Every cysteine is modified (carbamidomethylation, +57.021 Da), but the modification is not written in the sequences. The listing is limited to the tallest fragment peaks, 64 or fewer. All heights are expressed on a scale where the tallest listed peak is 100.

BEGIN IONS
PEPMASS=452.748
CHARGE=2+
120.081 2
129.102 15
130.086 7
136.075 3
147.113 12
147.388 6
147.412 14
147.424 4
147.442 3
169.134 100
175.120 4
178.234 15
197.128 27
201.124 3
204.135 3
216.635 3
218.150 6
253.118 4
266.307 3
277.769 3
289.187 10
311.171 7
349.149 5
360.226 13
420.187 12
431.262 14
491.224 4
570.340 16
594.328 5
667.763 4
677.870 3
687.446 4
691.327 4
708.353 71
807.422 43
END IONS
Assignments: a(2) (169.134); b(2) (197.128); y(1)-H2O (129.102); y(5) (431.262); y(4) (360.226); internal NYAA (420.187); y(1) (147.113); y(3) (289.187); y(1)-NH3 (130.086); b(3) (311.171); y(2) (218.150); y(6) (594.328); internal NYA (349.149); y(2)-NH3 (201.124); imm Y (136.075)
Best match: PVNYAAAAK (0.99)
Modified residues: none | Bond coverage: 7 of 8 | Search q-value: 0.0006 | Source protein: Neurofilament heavy polypeptide isoform X1 (LOC113491627, A0A7E5V881) | Location: 312-320 | Neutral mass: 903.481 Da | Order not shown by the fragments: P1-V2

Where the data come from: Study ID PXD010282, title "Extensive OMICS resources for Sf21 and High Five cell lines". Species listed for the study: Spodoptera frugiperda and Trichoplusia ni. The sample: strain: High Five; material: cells; extract: tryptic peptides, high pH reversed-phase prefractionated; method: MaxQuant Andromeda peak list, HCD FTMS. Digestion protease: trypsin. Where isotope peaks gave a fragment's charge, it was converted to its singly charged m/z.